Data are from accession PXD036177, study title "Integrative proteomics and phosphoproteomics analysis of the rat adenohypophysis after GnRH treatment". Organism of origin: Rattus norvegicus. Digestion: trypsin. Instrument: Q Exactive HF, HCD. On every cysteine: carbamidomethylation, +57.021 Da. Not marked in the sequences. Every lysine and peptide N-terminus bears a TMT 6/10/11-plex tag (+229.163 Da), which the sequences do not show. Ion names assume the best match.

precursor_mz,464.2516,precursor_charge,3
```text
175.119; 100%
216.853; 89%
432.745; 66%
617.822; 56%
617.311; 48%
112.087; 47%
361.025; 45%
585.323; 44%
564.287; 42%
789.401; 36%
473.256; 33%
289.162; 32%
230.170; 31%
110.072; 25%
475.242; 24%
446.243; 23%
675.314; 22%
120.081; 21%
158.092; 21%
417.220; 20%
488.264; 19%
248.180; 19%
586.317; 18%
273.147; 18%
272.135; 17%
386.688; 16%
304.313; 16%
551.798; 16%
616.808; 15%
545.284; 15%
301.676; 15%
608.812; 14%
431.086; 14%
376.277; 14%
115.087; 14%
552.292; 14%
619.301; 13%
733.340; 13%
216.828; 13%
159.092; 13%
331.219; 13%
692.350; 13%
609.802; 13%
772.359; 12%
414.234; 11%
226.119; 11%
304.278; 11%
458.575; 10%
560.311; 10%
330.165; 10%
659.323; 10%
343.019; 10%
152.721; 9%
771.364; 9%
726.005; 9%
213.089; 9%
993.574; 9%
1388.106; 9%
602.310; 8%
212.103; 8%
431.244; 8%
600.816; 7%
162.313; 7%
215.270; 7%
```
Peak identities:
m/z 175.119: y1 +R
m/z 289.162: y2 +N
m/z 417.220: y3 +Q
m/z 564.287: y4 +F
m/z 692.350: y5 +Q
m/z 789.401: y6 +P
m/z 473.256: y7++ +R
m/z 331.219: b1 +T
m/z 446.243: b2 +D
m/z 301.676: b3++ +R
m/z 414.234: b5++ +PQ
m/z 551.798: b7++ +FQ
m/z 608.812: b8++ +N
m/z 158.092: y1-NH3
m/z 272.135: y2-NH3
m/z 675.314: y5-NH3
m/z 386.688: y6-NH3++
m/z 585.323: b3-NH3
m/z 458.575: parent-NH3+++
m/z 112.087: imm(R-NH3)
m/z 120.081: imm(F)
m/z 230.170: cleaved tag
First choice: TDRPQFQNR
Match probability: 0.99
Modifications: only the fixed ones | Theoretical neutral mass: 1389.7316 Da | Error: +1.0 ppm | Cleavages seen: 8 of 8 | Protein: Heterogeneous nuclear ribonucleoprotein U-like 1 (Hnrnpul1, D4A962) | Location: 165-173 | Neutral mass: 1389.733 Da